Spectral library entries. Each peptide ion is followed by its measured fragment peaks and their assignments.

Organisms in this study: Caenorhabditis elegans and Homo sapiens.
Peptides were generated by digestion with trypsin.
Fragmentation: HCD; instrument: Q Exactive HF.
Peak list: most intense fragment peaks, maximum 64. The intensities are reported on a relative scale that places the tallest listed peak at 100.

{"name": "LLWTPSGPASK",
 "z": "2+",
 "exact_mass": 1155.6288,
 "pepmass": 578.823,
 "msms": [[84.081,13,"imm(K-NH3)"],[86.097,100,"imm(L/I)"],[101.071,6],[102.055,6],[104.054,11],[110.072,92],[120.081,17],[127.087,13],[129.102,23,"y1-H2O"],[130.065,11],[130.086,12,"y1-NH3"],[136.076,12],[138.066,10],[141.102,6],[143.118,12],[147.113,22,"y1"],[155.081,22],[157.133,11],[159.092,50,"imm(W)"],[164.118,6],[171.113,8],[175.119,17],[183.149,8],[185.128,8],[186.124,6],[197.129,7],[199.181,42,"a2"],[204.134,32],[209.140,64],[210.051,6],[227.176,16,"b2"],[237.135,40],[239.114,6],[260.139,6],[261.122,8],[271.107,5],[288.134,7],[317.218,10],[322.174,12,"y7++"],[328.168,13],[337.223,7],[382.186,22],[400.196,13],[402.236,9,"y4"],[413.256,6,"b3"],[436.253,6],[441.253,16],[459.258,11,"y5"],[546.288,8,"y6"],[550.294,6],[554.335,6],[569.319,6],[596.319,10],[604.316,8],[643.342,56,"y7"],[727.363,13,"y8-NH3"],[744.392,21,"y8"],[757.468,10],[792.392,8],[840.438,7],[917.526,6],[920.534,12],[930.469,13,"y9"],[1018.569,8]]}
Match confidence: confident, 99%

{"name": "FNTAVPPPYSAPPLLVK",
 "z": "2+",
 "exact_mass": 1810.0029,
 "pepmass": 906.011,
 "msms": [[126.055,17],[129.102,25,"y1-H2O"],[130.087,10,"y1-NH3"],[136.076,30,"imm(Y)"],[147.113,20,"y1"],[159.092,20],[167.118,9,"internal-PP-CO"],[171.113,9,"internal-AV"],[173.092,21,"internal-TA"],[175.087,18],[183.113,10],[183.149,9],[195.113,15,"internal-PP"],[198.088,10,"internal-NT-H2O"],[201.124,20],[216.098,25,"internal-NT"],[229.118,10],[233.129,10],[246.182,12,"y2"],[262.119,45,"b2"],[269.124,11,"internal-NTA-H2O"],[272.160,10,"internal-TAV"],[287.135,24,"internal-NTA"],[297.120,9],[306.162,9],[320.124,9],[329.123,8],[339.166,16],[345.156,59,"b3-H2O"],[355.678,9],[357.178,9],[363.166,40,"b3"],[386.204,13,"internal-NTAV"],[388.200,12],[389.182,12],[398.180,12],[416.194,46,"b4-H2O"],[417.185,13],[421.282,12,"internal-PPLL"],[434.202,24,"b4"],[455.230,9,"internal-PPPY"],[488.249,11],[515.260,11,"b5-H2O"],[516.245,15,"b5-NH3"],[520.350,16,"internal-PPLLV"],[542.824,10,"y10++"],[591.351,70,"y11++"],[595.288,10],[613.300,22,"b6-NH3"],[639.877,33,"y12++"],[666.456,97,"y6"],[675.323,10],[737.492,12,"y7"],[822.389,15],[824.532,10,"y8"],[920.494,11],[921.473,10],[936.519,10],[1033.572,13],[1084.640,29,"y10"],[1116.594,9],[1132.649,11],[1181.696,25,"y11"],[1278.747,100,"y12"]]}
Match confidence: confident, 99%